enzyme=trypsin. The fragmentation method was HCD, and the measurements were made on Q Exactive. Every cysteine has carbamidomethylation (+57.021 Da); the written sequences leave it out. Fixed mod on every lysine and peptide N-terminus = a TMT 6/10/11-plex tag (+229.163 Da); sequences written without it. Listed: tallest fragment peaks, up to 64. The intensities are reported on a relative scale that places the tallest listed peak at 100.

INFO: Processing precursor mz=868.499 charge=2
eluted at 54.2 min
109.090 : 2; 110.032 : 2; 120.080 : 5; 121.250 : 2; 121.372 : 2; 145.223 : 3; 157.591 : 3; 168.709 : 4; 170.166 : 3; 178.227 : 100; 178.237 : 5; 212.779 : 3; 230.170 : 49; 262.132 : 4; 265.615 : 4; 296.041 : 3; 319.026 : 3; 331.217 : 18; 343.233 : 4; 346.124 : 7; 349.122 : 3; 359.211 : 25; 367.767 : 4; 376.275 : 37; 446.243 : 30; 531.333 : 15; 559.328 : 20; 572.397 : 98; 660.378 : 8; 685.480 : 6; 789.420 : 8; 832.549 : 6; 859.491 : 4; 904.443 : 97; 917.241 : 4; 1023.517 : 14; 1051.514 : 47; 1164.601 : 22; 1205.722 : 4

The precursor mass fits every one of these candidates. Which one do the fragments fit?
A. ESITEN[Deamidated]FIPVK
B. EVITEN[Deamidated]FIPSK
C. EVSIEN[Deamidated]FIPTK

Option: A; peptide: ESITEN[Deamidated]FIPVK.

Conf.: 99%
Peaks accounted for:
120.080 → Imm-F
230.170 → tag ion
331.217 → a1
346.124 → internal-TEN[Deamidated]
359.211 → b1
376.275 → y1
446.243 → b2
531.333 → a3
559.328 → b3
572.397 → y3
660.378 → b4
685.480 → y4
789.420 → b5
832.549 → y5
859.491 → parent-H2O++
904.443 → b6
1023.517 → a7
1051.514 → b7
1164.601 → b8